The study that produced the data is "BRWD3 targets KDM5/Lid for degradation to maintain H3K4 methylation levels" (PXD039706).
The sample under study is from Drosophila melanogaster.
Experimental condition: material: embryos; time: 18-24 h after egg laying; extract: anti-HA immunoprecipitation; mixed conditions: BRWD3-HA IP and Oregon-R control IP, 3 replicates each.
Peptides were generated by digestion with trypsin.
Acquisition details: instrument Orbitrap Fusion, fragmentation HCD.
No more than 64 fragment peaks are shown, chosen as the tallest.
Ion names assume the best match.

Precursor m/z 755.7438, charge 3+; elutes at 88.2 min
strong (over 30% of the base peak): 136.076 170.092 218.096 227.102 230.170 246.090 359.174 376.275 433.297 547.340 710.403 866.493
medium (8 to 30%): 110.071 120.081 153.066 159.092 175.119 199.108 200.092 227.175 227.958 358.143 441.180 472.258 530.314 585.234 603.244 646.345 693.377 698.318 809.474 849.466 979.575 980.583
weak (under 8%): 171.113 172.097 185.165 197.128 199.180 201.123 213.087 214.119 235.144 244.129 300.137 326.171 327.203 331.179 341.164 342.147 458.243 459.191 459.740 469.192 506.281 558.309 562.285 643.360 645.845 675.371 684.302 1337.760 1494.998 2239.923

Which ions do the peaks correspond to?
376.275,y1
433.297,y2
547.340,y3
710.403,y4
809.474,y5
866.493,y6
979.575,y7
1337.760,y11
246.090,b2
359.174,b3
472.258,b4
530.314,y3-NH3
693.377,y4-NH3
849.466,y6-NH3
341.164,b3-H2O
342.147,b3-NH3
218.096,a2
331.179,a3
171.113,internal-IG
197.128,internal-VP
199.108,internal-PE-CO
199.180,internal-II-CO
201.123,internal-SI
227.102,internal-PE
227.175,internal-II
326.171,internal-VPE
358.143,internal-PEM
459.191,internal-PEMT
603.244,internal-PEMTGS
136.076,immonium Y
230.170,cleaved tag
980.583,y7 iso1

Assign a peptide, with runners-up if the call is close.
  NMIIVPEMTGSIIGVYNGK[+229.1629]: 99%

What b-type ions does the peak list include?
b2, b3 and b4.